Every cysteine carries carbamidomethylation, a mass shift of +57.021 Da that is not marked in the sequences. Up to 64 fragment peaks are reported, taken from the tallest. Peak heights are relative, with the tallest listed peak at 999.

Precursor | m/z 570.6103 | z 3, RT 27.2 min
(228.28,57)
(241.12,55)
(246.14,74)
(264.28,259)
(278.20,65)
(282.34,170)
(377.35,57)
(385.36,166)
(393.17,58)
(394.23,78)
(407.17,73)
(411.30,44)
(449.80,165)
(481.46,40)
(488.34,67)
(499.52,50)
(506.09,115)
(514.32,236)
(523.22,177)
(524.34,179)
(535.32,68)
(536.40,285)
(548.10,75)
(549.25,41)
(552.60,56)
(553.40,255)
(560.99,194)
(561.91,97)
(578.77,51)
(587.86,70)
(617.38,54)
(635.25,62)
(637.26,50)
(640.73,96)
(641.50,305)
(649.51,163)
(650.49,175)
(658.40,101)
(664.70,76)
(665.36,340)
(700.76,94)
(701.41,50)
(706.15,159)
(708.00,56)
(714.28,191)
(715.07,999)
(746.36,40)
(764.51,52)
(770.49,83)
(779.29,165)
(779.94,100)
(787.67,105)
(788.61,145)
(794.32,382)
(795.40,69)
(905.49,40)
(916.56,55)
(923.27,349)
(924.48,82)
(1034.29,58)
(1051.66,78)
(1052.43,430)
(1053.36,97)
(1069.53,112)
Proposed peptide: R(+6.02)DEEEEEEK(+6.02)LEEK(+6.02) (0.99)
Molecular formula: C50[13C]18H110N18O32
Monoisotopic mass: 1708.8137 Da
Intensity explained: 63%
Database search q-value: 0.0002
Protein match: Calnexin (Canx, P35564)
Position in protein: 538-550
Species: Mus musculus
Observed mass: 1708.809 Da
Peak labels: 264.28 = y2-H2O, 278.20 = b2, 282.34 = y2, 385.36 = y6-H2O^2+, 393.17 = y3-H2O, 407.17 = b3, 411.30 = y3, 449.80 = y7-H2O^2+, 523.22 = y8^2+, 524.34 = y4, 536.40 = b4, 587.86 = y9^2+, 641.50 = b10-H2O^2+ or y5-NH3, 650.49 = b10^2+, 658.40 = y5, 665.36 = b5, 706.15 = b11-H2O^2+, 715.07 = b11^2+, 770.49 = b12-H2O^2+ or y6-NH3, 779.29 = b12^2+, 787.67 = y6, 794.32 = b6, 795.40 = b6 isotope, 905.49 = b7-H2O, 916.56 = y7, 923.27 = b7, 1052.43 = b8, 1053.36 = b8 isotope

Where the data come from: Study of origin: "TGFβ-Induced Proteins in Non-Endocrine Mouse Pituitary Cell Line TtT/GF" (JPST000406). The sample originates from Mus musculus. The protease used was trypsin. The instrument in this experiment was LTQ Orbitrap. Fragment tolerance: 0.5 m/z.